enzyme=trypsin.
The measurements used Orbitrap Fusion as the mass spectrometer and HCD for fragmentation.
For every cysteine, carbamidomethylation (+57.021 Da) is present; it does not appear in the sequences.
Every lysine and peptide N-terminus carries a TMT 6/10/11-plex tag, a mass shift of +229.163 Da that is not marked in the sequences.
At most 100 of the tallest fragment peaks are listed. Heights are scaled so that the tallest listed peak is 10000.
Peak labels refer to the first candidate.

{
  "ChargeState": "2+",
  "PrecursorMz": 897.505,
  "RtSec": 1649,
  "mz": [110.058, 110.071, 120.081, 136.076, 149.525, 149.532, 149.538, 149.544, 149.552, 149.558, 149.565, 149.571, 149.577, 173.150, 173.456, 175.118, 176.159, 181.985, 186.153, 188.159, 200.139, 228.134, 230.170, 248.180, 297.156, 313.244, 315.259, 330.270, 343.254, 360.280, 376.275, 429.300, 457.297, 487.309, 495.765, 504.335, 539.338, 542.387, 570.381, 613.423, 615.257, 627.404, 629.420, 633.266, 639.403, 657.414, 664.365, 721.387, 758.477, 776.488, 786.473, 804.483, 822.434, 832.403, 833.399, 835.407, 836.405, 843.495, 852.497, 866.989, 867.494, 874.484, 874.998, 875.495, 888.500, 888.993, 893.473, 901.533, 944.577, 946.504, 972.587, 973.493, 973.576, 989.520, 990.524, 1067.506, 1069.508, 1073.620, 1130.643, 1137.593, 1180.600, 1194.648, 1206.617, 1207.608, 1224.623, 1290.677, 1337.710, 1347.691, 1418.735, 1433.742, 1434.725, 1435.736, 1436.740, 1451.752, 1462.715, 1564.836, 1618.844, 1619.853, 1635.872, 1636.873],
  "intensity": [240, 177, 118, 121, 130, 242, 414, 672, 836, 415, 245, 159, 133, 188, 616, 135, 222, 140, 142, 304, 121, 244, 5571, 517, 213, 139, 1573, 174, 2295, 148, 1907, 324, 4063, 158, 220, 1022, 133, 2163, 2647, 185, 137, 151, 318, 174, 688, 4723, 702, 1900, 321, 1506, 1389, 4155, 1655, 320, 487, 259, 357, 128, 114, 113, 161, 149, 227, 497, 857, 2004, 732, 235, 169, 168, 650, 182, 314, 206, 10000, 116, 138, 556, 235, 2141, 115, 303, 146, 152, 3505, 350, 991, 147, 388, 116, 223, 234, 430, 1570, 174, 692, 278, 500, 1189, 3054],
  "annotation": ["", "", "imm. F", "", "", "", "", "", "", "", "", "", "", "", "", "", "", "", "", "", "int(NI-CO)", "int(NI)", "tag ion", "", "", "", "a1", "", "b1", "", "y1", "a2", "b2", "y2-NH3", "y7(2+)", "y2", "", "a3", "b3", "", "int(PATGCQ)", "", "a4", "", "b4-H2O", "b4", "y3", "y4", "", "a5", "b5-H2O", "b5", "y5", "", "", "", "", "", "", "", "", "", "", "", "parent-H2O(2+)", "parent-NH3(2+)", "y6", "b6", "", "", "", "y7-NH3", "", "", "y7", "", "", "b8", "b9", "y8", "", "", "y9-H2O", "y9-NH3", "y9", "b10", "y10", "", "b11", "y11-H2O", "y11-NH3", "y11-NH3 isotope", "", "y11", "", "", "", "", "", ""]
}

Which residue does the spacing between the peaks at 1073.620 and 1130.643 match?
The residue mass of glycine (G) is 57.021, which matches the gap of 57.023.

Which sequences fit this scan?
LNISFPATGCQK 99%

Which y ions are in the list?
y1, y2, y3, y4, y5, y6, y7, y8, y9, y10 and y11.

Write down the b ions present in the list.
b1, b2, b3, b4, b5, b6, b8, b9, b10 and b11.

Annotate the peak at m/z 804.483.
The ion observed at m/z 804.483 is b5. It represents the first 5 residues (LNISF), charge 1+.